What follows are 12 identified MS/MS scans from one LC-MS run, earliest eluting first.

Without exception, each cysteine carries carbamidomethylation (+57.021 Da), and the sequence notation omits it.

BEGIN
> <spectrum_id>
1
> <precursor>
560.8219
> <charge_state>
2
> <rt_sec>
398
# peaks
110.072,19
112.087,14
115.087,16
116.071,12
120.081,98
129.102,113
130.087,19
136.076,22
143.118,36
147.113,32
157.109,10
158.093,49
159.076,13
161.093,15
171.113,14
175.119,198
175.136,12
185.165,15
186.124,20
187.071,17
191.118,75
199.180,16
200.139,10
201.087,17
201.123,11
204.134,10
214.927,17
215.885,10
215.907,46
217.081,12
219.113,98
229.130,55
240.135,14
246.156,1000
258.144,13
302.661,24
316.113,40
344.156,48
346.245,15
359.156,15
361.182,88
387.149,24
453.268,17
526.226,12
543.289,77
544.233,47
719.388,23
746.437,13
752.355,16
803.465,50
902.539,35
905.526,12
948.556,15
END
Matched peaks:
147.113 y1 +K
346.245 y3 +AK
746.437 y7
803.465 y8 +G
902.539 y9 +V
219.113 b2 +FA
129.102 y1-H2O
130.087 y1-NH3
191.118 a2
120.081 imm(F)
Top candidate: FAVGTEAVAKK
Confidence: confident
Calculated mass: 1119.6288 Da
Backbone bonds with an ion: 5 of 10
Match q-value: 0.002
From protein: Phosphoglycerate kinase (LOC100831948, I1HI25)
Residues whose order the peaks leave open: F1-A2, T5-V8, A9-K10

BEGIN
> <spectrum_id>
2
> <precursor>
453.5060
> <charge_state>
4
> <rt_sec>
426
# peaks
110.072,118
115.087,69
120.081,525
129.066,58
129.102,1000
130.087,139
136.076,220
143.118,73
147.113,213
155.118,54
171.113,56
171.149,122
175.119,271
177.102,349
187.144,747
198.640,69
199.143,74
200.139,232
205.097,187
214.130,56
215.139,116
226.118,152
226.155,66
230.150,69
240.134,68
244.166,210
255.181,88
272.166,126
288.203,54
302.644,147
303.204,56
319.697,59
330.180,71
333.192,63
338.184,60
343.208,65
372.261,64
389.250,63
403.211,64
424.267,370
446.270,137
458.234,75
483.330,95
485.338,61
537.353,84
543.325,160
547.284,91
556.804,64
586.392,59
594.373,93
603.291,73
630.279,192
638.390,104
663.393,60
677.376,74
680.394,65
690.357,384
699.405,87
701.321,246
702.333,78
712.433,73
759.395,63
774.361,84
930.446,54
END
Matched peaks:
175.119 y1 +R
288.203 y2 +I
389.250 y3 +T
446.270 y4 +G
543.325 y5 +P
272.166 y5 2+
759.395 y7 +SE
556.804 y10 2+ +PQK
483.330 b5
699.405 b7 +TD
Top candidate: KLIGATDPQKSEPGTIR
Confidence: fairly confident
Calculated mass: 1809.9949 Da
Backbone bonds with an ion: 8 of 16
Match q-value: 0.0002
From protein: Nucleoside diphosphate kinase (NDPK4, V9NBF1)
Residues whose order the peaks leave open: K1-A5, T6-D7, P8-K10, S11-E12

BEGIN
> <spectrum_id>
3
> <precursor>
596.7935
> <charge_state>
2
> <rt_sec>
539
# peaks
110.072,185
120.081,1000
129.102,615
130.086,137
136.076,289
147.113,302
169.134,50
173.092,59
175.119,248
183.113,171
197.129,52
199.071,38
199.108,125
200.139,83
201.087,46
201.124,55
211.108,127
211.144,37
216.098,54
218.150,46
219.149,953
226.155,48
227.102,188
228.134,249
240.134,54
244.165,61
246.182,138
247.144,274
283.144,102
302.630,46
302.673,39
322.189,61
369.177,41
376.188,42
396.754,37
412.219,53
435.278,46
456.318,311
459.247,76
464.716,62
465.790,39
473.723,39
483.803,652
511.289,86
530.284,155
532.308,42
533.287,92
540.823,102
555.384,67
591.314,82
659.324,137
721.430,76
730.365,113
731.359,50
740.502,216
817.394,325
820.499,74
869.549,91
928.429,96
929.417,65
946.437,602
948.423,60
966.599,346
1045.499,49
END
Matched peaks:
175.119 y1 +R
322.189 y2 +F
459.247 y3 +H
530.284 y4 +A
659.324 y5 +E
730.365 y6 +A
817.394 y7 +S
946.437 y8 +E
473.723 y8 2+
1045.499 y9 +V
247.144 b2 +FV
376.188 b3 +E
928.429 y8-H2O
929.417 y8-NH3
464.716 y8-H2O 2+
219.149 a2
173.092 internal AE-CO
201.087 internal AE
110.072 imm(H)
120.081 imm(F)
Top candidate: FVESAEAHFR
Confidence: confident
Calculated mass: 1191.5673 Da
Backbone bonds with an ion: 9 of 9
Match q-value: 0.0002
From protein: Ribosomal protein (LOC100842737, I1HJY8)
Residues whose order the peaks leave open: none

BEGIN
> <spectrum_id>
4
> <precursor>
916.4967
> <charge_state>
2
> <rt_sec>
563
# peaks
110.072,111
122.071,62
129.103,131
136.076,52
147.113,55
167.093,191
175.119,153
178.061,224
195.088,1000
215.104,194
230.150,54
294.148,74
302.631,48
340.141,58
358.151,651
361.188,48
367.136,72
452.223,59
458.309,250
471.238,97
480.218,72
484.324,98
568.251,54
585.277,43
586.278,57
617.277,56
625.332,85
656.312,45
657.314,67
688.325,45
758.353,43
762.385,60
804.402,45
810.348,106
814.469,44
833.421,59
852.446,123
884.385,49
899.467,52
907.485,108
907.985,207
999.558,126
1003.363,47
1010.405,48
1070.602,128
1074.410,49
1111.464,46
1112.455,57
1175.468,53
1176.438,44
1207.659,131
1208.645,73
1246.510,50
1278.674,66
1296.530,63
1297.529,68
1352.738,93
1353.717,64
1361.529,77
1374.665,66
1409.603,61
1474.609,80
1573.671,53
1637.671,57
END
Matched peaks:
175.119 y1 +R
458.309 y4 +IAV
814.469 y8
999.558 y10 +AN
1070.602 y11 +A
1207.659 y12 +H
1278.674 y13 +A
852.446 y17 2+
625.332 b6
762.385 b7 +H
833.421 b8 +A
1374.665 b14
907.485 parent-H2O 2+
907.985 parent-NH3 2+
110.072 imm(H)
Top candidate: KPAEQAHAANAGLDIAVR
Confidence: fairly confident
Calculated mass: 1830.9700 Da
Backbone bonds with an ion: 8 of 17
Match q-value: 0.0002
From protein: L-ascorbate peroxidase (LOC100838031, I1H6P1)
Residues whose order the peaks leave open: P2-Q5, A9-N10, A11-D14, I15-V17

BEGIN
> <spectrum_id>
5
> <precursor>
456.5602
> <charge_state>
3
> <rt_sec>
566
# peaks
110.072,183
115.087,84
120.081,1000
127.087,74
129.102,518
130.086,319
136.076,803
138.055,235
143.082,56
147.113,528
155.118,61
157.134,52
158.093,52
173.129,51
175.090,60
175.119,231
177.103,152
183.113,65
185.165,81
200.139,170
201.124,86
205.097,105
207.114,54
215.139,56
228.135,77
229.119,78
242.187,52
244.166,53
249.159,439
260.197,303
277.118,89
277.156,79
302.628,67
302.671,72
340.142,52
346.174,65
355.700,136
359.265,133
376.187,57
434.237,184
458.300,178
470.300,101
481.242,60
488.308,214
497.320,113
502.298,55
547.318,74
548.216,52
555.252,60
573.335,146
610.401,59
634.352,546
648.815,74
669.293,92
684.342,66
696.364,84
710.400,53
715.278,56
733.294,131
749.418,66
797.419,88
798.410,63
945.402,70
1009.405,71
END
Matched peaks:
147.113 y1 +K
260.197 y2 +I
359.265 y3 +V
488.308 y4 +E
749.418 y7 +GGF
648.815 y11 2+
733.294 b7
1009.405 b9 +FE
129.102 y1-H2O
130.086 y1-NH3
242.187 y2-H2O
470.300 y4-H2O
555.252 b5-CH4SO
669.293 b7-CH4SO
715.278 b7-H2O
945.402 b9-CH4SO
376.187 internal FEV
548.216 internal M(ox)RED
120.081 imm(F)
Top candidate: AM(ox)REDGGFEVIK
Confidence: confident
Calculated mass: 1366.6551 Da
Backbone bonds with an ion: 7 of 11
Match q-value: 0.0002
From protein: Glutamine synthetase (LOC100842712, I1J2T4)
Residues whose order the peaks leave open: M2-D5

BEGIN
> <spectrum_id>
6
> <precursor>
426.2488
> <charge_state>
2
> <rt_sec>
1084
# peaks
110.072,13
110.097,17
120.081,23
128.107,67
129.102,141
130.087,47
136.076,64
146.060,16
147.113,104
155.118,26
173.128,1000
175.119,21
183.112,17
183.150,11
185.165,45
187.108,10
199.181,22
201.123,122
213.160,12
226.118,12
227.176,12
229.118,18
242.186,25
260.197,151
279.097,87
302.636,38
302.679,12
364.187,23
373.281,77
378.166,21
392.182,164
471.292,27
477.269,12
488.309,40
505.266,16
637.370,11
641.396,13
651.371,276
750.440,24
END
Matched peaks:
147.113 y1 +K
260.197 y2 +L
373.281 y3 +I
488.309 y4 +D
651.371 y5 +Y
750.440 y6 +V
201.123 b2 +TV
364.187 b3 +Y
129.102 y1-H2O
130.087 y1-NH3
242.186 y2-H2O
183.112 b2-H2O
173.128 a2
199.181 internal IL-CO
227.176 internal IL
229.118 internal DI
279.097 internal YD
378.166 internal VYD
392.182 internal YDI
505.266 internal YDIL
136.076 imm(Y)
Top candidate: TVYDILK
Confidence: confident
Calculated mass: 850.4800 Da
Backbone bonds with an ion: 6 of 6
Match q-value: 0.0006
Residues whose order the peaks leave open: none

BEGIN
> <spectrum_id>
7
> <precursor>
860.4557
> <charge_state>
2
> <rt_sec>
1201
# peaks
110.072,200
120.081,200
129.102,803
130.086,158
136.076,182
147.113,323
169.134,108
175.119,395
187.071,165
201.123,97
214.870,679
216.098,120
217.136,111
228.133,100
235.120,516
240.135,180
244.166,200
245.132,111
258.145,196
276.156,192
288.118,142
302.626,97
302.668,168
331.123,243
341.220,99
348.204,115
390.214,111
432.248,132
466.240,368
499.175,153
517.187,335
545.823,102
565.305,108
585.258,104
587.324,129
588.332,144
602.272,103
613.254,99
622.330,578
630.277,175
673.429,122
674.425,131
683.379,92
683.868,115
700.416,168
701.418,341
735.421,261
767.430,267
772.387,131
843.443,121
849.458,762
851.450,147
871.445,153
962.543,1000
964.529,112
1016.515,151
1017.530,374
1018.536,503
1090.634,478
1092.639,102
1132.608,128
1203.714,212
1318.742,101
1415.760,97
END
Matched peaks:
175.119 y1 +R
466.240 y4 +GAY
565.305 y5 +V
622.330 y6 +G
735.421 y7 +L
849.458 y8 +N
962.543 y9 +L
1090.634 y10 +K
545.823 y10 2+
1203.714 y11 +L
1318.742 y12 +D
767.430 y14 2+ +TN
187.071 b2 +AD
288.118 b3 +T
517.187 b5 +ND
630.277 b6 +L
871.445 b8 +KL
1415.760 y13-NH3
499.175 b5-H2O
613.254 b6-NH3
851.450 parent-H2O 2+
216.098 internal TN
228.133 internal LN
331.123 internal DTN
341.220 internal LNL
136.076 imm(Y)
Top candidate: ADTNDLKLNLGVGAYR
Confidence: confident
Calculated mass: 1718.8951 Da
Backbone bonds with an ion: 12 of 15
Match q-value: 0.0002
From protein: aspartate transaminase (LOC100831644, I1IDH8)
Residues whose order the peaks leave open: A1-D2, G13-Y15

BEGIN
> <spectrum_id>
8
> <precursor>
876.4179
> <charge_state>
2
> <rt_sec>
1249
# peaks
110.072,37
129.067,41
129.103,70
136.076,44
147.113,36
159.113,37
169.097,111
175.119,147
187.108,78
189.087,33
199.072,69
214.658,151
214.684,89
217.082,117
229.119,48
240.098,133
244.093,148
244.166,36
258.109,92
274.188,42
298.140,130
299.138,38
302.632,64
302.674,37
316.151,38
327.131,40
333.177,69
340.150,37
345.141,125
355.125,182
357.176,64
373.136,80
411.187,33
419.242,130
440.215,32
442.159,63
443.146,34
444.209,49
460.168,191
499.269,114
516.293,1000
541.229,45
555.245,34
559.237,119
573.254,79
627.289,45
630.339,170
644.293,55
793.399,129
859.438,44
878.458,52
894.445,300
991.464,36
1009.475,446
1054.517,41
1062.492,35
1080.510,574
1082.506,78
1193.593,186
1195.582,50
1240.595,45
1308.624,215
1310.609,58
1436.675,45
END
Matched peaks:
175.119 y1 +R
419.242 y3 +PF
516.293 y4 +P
630.339 y5 +N
793.399 y6 +Y
894.445 y7 +T
1009.475 y8 +D
1080.510 y9 +A
1193.593 y10 +L
1308.624 y11 +D
1436.675 y12 +Q
187.108 b2 +VS
316.151 b3 +E
444.209 b4 +Q
559.237 b5 +D
499.269 y4-NH3
991.464 y8-H2O
1062.492 y9-H2O
169.097 b2-H2O
298.140 b3-H2O
541.229 b5-H2O
159.113 a2
189.087 internal SE-CO
199.072 internal SE-H2O
217.082 internal SE
229.119 internal DL
240.098 internal EQ-H2O
244.093 internal QD
258.109 internal EQ
327.131 internal SEQ-H2O
345.141 internal SEQ
355.125 internal EQD-H2O
357.176 internal QDL
373.136 internal EQD
460.168 internal SEQD
136.076 imm(Y)
Top candidate: VSEQDLADTYNPPFR
Confidence: confident
Calculated mass: 1750.8162 Da
Backbone bonds with an ion: 12 of 14
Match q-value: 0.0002
From protein: Fibronectin type III-like domain-containing protein (LOC100826449, I1IF60)
Residues whose order the peaks leave open: V1-S2, P13-F14

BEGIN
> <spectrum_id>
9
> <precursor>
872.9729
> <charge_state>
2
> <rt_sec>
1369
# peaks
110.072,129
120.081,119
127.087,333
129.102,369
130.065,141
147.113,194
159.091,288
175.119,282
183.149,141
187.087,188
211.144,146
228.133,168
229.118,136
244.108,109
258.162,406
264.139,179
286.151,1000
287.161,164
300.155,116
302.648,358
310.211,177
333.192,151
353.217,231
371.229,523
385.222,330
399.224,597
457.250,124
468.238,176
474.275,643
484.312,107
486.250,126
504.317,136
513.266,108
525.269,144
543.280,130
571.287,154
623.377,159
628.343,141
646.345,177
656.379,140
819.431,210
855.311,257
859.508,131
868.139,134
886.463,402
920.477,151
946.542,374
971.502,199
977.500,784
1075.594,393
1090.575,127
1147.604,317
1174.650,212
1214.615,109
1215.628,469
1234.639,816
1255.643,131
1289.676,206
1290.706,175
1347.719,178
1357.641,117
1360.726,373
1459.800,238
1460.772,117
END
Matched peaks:
147.113 y1 +K
504.317 y4 +PLF
859.508 y8
946.542 y9 +S
1075.594 y10 +E
1174.650 y11 +V
1289.676 y12 +D
1360.726 y13 +A
1459.800 y14 +V
286.151 b2 +VW
385.222 b3 +V
571.287 b5 +AD
129.102 y1-H2O
258.162 a2
120.081 imm(F)
159.091 imm(W)
Top candidate: VWVADVESGAARPLFK
Confidence: confident
Calculated mass: 1743.9308 Da
Backbone bonds with an ion: 9 of 15
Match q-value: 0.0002
From protein: Probable glutamyl endopeptidase, chloroplastic (LOC100833428, I1H682)
Residues whose order the peaks leave open: V1-W2, G9-R12, P13-F15

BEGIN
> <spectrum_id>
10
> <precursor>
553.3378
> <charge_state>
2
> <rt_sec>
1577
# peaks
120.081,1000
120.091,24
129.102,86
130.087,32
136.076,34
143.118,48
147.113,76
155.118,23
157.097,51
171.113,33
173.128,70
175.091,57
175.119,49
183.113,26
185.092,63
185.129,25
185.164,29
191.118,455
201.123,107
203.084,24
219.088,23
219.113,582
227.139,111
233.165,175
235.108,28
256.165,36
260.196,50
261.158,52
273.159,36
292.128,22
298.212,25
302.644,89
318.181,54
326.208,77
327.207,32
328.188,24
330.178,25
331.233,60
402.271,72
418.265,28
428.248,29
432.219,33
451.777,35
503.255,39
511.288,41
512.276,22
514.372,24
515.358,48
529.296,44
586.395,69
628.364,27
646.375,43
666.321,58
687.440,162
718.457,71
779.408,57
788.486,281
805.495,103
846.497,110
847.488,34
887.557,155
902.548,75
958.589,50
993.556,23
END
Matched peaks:
147.113 y1 +K
260.196 y2 +L
331.233 y3 +A
402.271 y4 +A
515.358 y5 +L
586.395 y6 +A
687.440 y7 +T
788.486 y8 +T
887.557 y9 +V
958.589 y10 +A
219.113 b2 +FA
318.181 b3 +V
129.102 y1-H2O
130.087 y1-NH3
191.118 a2
143.118 internal AV-CO
171.113 internal AV
173.128 internal VT-CO
183.113 internal VT-H2O
185.129 internal AL
201.123 internal VT
256.165 internal ALA
120.081 imm(F)
Top candidate: FAVTTALAALK
Confidence: confident
Calculated mass: 1104.6543 Da
Backbone bonds with an ion: 10 of 10
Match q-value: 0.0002
From protein: Carboxypeptidase (LOC100837185, I1I9I9)
Residues whose order the peaks leave open: none

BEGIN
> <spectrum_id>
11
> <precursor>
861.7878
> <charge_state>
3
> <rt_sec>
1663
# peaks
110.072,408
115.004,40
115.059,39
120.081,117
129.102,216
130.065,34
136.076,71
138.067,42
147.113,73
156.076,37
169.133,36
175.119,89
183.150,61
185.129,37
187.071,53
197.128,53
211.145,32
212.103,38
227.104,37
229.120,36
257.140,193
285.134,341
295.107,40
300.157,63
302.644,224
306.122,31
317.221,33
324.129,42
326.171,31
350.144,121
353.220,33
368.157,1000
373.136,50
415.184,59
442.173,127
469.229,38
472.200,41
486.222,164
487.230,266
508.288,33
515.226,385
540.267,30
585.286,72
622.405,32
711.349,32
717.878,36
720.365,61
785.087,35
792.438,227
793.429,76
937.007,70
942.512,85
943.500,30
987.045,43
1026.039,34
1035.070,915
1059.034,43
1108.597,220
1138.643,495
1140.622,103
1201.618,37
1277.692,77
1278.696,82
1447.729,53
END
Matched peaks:
175.119 y1 +R
508.288 y4 +YLG
792.438 y8
1447.729 y14
937.007 y18 2+
1035.070 y20 2+ +PV
1108.597 y21 2+ +F
785.087 y22 3+ +H
368.157 b3 +TEH
515.226 b4 +F
711.349 b6 +PV
350.144 b3-H2O
487.230 a4
169.133 internal PV-CO
197.128 internal PV
257.140 internal HF-CO
285.134 internal HF
353.220 internal PVGV
622.405 internal PVGVLR
110.072 imm(H)
120.081 imm(F)
136.076 imm(Y)
Top candidate: TEHFPVGVLRPGWLSDGGAVYLGR
Confidence: fairly confident
Calculated mass: 2582.3394 Da
Backbone bonds with an ion: 8 of 23
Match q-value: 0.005
From protein: Uncharacterized protein (LOC100838952, I1GUK7)
Residues whose order the peaks leave open: T1-E2, P5-V6, G7-R10, P11-D16, G17-V20, Y21-G23

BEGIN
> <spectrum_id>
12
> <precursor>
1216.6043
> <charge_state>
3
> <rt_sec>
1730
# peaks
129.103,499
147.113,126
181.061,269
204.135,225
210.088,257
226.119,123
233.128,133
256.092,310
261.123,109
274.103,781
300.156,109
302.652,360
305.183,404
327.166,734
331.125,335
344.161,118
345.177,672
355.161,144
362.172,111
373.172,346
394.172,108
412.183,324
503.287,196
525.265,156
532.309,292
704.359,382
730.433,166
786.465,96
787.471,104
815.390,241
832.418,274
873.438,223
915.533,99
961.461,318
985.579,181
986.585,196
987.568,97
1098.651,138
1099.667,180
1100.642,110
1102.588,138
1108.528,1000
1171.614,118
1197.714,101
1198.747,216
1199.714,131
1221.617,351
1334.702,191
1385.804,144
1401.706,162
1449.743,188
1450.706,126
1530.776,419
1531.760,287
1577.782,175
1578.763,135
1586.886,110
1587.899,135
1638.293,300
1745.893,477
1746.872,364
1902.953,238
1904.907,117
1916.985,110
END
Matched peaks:
147.113 y1 +K
204.135 y2 +G
305.183 y3 +T
532.309 y5 +NI
704.359 y7 +GD
832.418 y8 +Q
961.461 y9 +E
1108.528 y10 +F
1221.617 y11 +I
1334.702 y12 +L
1449.743 y13 +D
1577.782 y15 +GA
1745.893 y17 +PA
873.438 y17 2+
274.103 b3 +ESG
373.172 b4 +V
1102.588 b10
1902.953 b17
129.103 y1-H2O
815.390 y8-NH3
256.092 b3-H2O
355.161 b4-H2O
345.177 a4
226.119 internal PAG
233.128 internal PY-CO
261.123 internal PY
300.156 internal ADL
344.161 internal PYT-H2O
362.172 internal PYT
412.183 internal PAGAD
503.287 internal LIFE
525.265 internal PAGADL
Top candidate: ESGVPYTIVRPCALTEEPAGADLIFEQGDNITGK
Confidence: fairly confident
Calculated mass: 3646.7825 Da
Backbone bonds with an ion: 16 of 33
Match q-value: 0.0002
From protein: NAD(P)-binding domain-containing protein (LOC100826457, I1HZ33)
Residues whose order the peaks leave open: E1-G3, P5-R10, P11-E17, P18-A19, G20-A21, G28-D29, N30-I31

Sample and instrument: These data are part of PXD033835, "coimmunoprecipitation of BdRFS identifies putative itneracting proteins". The sample was prepared from Brachypodium distachyon. Co-IP eluates run briefly on 12.5% SDS-PAGE, excised as single band, reduced, alkylated, in-gel trypsin digested; nanoLC on C18 PepMap 25 cm, 30 min gradient; Q Exactive HF-X top-15 DDA with HCD. Conditions of this sample: material: leaf; health: healthy; extract: co-immunoprecipitation eluate, in-gel trypsin digest. The proteins were cleaved with trypsin. The peptide ions were fragmented by HCD.